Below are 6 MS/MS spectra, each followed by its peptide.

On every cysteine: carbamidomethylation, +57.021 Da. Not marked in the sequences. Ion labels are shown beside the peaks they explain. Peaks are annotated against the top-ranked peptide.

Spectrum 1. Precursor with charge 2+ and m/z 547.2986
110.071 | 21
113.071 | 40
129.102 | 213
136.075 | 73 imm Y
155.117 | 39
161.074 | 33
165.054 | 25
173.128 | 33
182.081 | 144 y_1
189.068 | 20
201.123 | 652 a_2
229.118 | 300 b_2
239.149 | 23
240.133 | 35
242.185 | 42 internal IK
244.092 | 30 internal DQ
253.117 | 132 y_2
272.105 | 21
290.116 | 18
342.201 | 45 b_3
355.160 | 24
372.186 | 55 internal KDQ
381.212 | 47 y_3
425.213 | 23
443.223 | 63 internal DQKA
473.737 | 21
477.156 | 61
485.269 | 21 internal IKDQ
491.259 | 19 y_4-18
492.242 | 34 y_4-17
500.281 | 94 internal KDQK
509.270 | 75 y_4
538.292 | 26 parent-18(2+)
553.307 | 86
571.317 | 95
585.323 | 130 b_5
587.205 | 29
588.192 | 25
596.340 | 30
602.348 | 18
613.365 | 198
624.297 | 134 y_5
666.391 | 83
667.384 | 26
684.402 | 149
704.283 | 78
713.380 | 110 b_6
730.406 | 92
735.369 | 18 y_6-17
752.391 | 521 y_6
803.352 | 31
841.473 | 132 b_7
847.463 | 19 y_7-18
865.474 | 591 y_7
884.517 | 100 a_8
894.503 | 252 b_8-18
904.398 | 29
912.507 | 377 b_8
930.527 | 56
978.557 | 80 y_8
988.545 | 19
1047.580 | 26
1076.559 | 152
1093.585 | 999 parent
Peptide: DIIKDQKAY (confidence 99%)
Monoisotopic mass: 1092.5815 Da
Bonds covered: 8 of 8
Protein: Protein phosphatase 1G (PPM1G, O15355)
Position in protein: 77-85
Residues the ladder does not order: none

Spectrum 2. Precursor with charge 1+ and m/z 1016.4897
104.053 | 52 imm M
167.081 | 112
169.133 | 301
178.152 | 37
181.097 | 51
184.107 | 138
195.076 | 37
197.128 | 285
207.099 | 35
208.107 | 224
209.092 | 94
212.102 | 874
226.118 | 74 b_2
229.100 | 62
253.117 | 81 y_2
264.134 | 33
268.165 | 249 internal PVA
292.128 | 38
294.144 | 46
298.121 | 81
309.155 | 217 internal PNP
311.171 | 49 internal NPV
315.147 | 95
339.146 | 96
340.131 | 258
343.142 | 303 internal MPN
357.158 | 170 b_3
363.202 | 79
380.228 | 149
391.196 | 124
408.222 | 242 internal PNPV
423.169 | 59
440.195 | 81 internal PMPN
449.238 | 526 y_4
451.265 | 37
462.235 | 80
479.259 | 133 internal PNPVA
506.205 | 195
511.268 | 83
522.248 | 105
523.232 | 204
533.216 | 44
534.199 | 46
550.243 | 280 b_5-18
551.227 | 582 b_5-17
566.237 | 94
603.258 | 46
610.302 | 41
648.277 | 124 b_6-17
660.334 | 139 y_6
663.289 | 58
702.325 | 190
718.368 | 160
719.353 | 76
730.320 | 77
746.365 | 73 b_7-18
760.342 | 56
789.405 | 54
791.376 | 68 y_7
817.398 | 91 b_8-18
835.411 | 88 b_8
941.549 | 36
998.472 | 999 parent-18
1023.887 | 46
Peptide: QPMPNPVAY (confidence 99%)
Monoisotopic mass: 1015.4797 Da
Bonds covered: 5 of 8
Protein: Lipase maturation factor 1 (LMF1, Q96S06)
Position in protein: 245-253
Residues the ladder does not order: Q1-P2, P4-N5, P6-V7

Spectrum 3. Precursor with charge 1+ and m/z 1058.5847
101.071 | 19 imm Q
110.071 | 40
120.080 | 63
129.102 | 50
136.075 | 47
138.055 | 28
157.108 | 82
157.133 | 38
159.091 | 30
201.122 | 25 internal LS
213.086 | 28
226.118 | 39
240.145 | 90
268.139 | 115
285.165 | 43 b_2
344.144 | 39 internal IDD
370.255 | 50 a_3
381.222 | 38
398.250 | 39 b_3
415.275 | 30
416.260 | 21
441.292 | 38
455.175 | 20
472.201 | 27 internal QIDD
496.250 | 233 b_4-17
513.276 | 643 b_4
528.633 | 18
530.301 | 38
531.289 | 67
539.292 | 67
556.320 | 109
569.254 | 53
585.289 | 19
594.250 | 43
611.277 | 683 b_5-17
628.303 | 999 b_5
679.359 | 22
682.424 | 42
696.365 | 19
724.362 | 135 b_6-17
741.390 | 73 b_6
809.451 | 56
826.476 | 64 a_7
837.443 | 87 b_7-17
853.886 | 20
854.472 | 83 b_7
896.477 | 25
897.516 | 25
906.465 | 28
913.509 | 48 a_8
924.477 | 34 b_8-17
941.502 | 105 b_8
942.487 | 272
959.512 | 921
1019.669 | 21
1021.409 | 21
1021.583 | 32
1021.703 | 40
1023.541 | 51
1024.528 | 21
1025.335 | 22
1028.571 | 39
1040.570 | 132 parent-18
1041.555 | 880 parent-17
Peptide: RQIDDILSV (confidence 99%)
Monoisotopic mass: 1057.5768 Da
Bonds covered: 7 of 8
Protein: Aldo-keto reductase family 1 member A1 (AKR1A1, P14550)
Position in protein: 167-175
Residues the ladder does not order: R1-Q2

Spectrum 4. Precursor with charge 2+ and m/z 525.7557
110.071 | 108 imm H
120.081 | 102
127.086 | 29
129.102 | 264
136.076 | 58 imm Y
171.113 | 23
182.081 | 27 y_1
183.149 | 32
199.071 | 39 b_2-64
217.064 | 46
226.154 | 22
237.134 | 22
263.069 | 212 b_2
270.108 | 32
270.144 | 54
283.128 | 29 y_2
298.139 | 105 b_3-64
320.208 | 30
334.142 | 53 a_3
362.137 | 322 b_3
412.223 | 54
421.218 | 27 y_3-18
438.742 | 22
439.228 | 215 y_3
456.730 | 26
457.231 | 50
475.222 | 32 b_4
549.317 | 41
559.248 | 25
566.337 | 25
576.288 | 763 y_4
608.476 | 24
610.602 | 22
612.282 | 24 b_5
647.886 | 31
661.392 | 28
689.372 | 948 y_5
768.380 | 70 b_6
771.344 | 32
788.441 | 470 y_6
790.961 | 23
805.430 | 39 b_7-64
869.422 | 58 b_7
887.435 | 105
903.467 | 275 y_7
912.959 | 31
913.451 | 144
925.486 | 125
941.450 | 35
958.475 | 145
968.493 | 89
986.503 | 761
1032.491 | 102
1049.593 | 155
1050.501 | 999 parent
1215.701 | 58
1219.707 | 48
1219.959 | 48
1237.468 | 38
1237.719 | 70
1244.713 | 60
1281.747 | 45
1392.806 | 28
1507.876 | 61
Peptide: M(ox)DVLHRTY (confidence 99%)
Monoisotopic mass: 1049.4964 Da
Bonds covered: 7 of 7
Protein: Oxysterol-binding protein-related protein 3 (OSBPL3, Q9H4L5)
Position in protein: 243-250
Residues the ladder does not order: none

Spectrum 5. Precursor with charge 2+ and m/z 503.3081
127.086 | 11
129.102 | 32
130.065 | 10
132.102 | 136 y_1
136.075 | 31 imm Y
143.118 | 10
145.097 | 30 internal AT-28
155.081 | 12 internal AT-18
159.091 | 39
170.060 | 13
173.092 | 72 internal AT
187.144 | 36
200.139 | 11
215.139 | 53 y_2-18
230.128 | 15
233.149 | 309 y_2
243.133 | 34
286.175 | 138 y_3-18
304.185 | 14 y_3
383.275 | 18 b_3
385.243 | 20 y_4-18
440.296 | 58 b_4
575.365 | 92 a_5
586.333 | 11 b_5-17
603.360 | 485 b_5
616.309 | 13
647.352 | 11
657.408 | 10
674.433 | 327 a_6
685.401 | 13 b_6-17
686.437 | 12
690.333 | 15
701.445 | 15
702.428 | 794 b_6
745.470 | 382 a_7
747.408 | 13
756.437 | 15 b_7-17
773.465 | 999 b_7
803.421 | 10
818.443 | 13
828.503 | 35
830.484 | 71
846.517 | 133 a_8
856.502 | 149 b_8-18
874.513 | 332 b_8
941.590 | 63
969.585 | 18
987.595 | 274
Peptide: RLLGYVATL (confidence 99%)
Monoisotopic mass: 1004.6019 Da
Bonds covered: 6 of 8
Protein: Cold shock domain-containing protein E1 (CSDE1, O75534)
Position in protein: 518-526
Residues the ladder does not order: R1-L3

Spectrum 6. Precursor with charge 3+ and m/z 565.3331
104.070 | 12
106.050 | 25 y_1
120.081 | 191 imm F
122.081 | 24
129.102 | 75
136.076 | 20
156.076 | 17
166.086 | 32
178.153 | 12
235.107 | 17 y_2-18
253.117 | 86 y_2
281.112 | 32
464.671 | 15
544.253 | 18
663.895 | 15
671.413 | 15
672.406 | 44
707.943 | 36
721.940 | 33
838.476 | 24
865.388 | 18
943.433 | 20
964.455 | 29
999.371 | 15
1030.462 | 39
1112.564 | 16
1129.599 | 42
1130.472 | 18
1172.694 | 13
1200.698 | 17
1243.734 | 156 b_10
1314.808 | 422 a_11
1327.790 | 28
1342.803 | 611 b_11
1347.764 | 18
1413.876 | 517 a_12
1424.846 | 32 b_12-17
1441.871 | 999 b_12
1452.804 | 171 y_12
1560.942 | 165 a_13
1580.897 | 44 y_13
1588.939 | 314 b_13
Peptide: LKKFRQARSQVVFS (confidence 90%)
Monoisotopic mass: 1692.9788 Da
Bonds covered: 6 of 13
Protein: Procollagen-lysine,2-oxoglutarate 5-dioxygenase 1 (PLOD1, Q02809)
Position in protein: 114-127
Residues the ladder does not order: K3-Q10

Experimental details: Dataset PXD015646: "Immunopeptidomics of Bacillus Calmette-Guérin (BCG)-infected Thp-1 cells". Sample preparation did not include digestion with a protease. MS/MS acquired on Orbitrap Fusion Lumos.